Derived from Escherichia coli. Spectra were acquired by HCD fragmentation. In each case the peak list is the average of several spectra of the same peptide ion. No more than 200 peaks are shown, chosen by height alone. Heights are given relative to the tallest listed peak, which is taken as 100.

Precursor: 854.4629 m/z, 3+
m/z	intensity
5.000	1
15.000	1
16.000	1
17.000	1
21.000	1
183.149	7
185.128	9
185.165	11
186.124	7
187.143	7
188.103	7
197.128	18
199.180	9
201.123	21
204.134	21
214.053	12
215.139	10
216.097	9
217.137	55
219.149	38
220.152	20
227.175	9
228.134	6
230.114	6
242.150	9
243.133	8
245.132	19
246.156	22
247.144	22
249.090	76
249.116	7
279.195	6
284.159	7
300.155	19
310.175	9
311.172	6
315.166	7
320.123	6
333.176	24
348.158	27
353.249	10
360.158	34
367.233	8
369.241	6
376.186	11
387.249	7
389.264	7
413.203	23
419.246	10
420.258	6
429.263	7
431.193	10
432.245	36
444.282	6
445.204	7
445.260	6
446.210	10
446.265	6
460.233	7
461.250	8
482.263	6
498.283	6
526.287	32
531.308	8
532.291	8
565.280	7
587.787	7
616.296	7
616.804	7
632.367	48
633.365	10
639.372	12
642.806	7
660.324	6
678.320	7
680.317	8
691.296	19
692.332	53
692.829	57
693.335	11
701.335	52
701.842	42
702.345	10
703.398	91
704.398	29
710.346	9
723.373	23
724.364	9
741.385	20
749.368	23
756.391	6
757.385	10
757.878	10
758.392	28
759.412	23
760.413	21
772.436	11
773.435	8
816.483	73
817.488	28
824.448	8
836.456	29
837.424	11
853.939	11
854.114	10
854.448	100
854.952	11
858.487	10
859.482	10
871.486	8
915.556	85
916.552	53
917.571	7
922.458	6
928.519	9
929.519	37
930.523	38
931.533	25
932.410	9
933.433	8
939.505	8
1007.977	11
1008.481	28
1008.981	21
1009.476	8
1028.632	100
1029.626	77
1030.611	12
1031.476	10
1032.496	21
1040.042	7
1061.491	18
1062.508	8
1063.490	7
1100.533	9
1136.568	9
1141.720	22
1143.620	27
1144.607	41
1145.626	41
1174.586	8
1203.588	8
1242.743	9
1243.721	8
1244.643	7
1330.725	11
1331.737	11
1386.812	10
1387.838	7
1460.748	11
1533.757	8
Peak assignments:
y(2)-H2O	186.124
y(2)	204.134
b(2)	249.090
b(3)-CH4SO	284.159
y(3)-H2O	315.166
y(3)	333.176
b(3)	348.158
y(4)	432.245
y(5)	531.308
y(6)	632.367
y(6) iso1	633.365
b(6)	691.296
y(7)	703.398
y(7) iso1	704.398
y(8)	816.483
y(8) iso1	817.488
y(9)	915.556
y(9) iso1	916.552
y(9) iso2	917.571
y(10)	1028.632
y(10) iso1	1029.626
y(11)	1141.720
y(14)	1386.812
y(14) iso1	1387.838
b(14)	1533.757
Best candidate: TM[Oxidation]VDDLKN[Deamidated]QLGSTIIVLATVVEGK
ID confidence: 98%
Also possible: n/a
Formula: C111H193N27O39S
Monoisotopic mass: 2560.3670 Da
Backbone bonds with an ion: 14 of 23